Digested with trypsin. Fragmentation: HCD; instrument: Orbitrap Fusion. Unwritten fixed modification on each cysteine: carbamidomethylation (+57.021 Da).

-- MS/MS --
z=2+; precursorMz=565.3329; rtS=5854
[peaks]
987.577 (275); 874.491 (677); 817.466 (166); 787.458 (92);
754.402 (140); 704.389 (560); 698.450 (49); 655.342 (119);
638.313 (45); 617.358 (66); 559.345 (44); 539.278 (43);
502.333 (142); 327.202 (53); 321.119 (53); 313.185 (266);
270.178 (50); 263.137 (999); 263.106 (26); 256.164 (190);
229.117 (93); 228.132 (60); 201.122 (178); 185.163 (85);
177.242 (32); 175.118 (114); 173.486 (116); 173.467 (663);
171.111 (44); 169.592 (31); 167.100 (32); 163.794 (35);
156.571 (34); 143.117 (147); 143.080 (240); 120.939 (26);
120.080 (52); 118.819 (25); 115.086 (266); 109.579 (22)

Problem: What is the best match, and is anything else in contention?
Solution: (carb)-VLGISDTLIR
Posterior probability: 85%

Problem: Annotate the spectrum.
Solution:
m/z 115.086: a1
m/z 143.080: b1
m/z 143.117: int(LG-CO)
m/z 171.111: int(LG)
m/z 175.118: y1
m/z 201.122: int(IS)
m/z 256.164: b2
m/z 313.185: b3
m/z 502.333: y4
m/z 617.358: y5
m/z 704.389: y6
m/z 817.466: y7
m/z 874.491: y8
m/z 987.577: y9

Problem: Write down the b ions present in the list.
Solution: b1, b2 and b3.